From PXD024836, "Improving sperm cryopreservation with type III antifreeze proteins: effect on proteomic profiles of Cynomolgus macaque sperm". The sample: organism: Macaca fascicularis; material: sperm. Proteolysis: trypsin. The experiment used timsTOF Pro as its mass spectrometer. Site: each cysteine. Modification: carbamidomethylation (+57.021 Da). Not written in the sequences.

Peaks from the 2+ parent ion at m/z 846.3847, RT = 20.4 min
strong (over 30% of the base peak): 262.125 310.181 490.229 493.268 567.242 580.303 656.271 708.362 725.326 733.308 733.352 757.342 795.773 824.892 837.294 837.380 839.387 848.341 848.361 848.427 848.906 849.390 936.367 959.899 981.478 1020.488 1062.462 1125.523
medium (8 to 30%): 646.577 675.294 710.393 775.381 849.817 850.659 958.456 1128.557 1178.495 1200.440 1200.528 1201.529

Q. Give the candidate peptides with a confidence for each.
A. ELLHSQCLGSPCYK - 99%

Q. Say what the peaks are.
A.
- y12++, 725.326
- b4, 493.268
- b5, 580.303
- b6, 708.362
- b8, 981.478
- b10, 1125.523
- b9-H2O, 1020.488
- parent-H2O++, 837.380